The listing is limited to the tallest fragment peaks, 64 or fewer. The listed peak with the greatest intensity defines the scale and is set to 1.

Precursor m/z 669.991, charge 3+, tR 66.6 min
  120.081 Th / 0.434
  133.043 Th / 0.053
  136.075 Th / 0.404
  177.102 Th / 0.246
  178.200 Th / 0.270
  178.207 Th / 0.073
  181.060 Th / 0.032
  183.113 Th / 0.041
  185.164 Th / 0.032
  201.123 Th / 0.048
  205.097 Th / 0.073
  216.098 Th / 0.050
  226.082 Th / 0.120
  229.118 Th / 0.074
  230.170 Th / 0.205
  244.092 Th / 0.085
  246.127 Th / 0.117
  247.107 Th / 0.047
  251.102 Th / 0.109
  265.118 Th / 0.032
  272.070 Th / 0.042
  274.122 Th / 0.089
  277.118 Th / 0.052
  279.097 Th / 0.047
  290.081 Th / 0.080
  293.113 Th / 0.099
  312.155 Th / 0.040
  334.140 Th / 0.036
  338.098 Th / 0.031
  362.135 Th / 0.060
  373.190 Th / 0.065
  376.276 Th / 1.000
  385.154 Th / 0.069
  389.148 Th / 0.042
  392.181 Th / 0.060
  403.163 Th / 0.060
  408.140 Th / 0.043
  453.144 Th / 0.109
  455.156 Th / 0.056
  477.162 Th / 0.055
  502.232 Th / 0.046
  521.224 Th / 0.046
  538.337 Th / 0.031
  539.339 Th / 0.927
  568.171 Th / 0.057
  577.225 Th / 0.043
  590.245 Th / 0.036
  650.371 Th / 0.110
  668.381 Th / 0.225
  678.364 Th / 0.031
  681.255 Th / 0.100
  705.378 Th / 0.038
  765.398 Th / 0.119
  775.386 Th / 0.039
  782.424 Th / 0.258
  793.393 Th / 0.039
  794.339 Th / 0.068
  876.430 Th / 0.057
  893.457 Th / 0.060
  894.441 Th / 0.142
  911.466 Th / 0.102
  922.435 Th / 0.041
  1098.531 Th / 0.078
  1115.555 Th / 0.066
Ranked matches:
  LDYEC(+57.02)LVGFENEYK(+229.16) | very high
Calculated monoisotopic mass: 2006.9498 Da; Explained intensity: 85%; Bonds covered: 11 of 13; Neutral mass: 2006.951 Da; Stretches of unproven order: L1-D2, G8-F9
Fragment matches:
  120.081 F immonium
  133.043 C(cam) immonium
  136.075 Y immonium
  177.102 int. GF-CO
  201.123 a2
  205.097 int. GF
  216.098 int. EN-CO
  226.082 int. EN-H2O
  229.118 b2
  230.170 whole tag
  244.092 int. EN
  246.127 int. C(+57.02)L-CO
  251.102 int. DY-CO
  265.118 int. YE-CO
  272.070 int. EC(+57.02)-H2O
  274.122 int. C(+57.02)L
  277.118 int. FE
  279.097 int. DY
  290.081 int. EC(+57.02)
  293.113 int. YE
  334.140 int. GFE
  373.190 int. C(+57.02)LV
  376.276 y1
  385.154 int. EC(+57.02)L-H2O
  392.181 b3
  403.163 int. EC(+57.02)L
  408.140 int. DYE
  453.144 int. YEC(+57.02)
  502.232 int. EC(+57.02)LV
  521.224 b4
  539.339 y2
  568.171 int. DYEC(+57.02)
  650.371 y3-H2O
  668.381 y3
  681.255 b5
  765.398 y4-NH3
  782.424 y4
  794.339 b6
  893.457 y5-H2O
  894.441 y5-NH3
  911.466 y5
  1098.531 y7-NH3
  1115.555 y7

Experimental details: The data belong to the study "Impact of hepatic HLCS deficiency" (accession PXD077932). The sample was obtained from Mus musculus. Recorded for this sample: run type: fraction series; material: liver; genotype: Hlcs floxed; time: 24 h fasted; tmt mix: eGFP-injected control and iCre-injected Hlcs liver knockout; fraction: 19. Protease for the digest: trypsin. Fragment spectra were generated by HCD and measured on Orbitrap Fusion Lumos.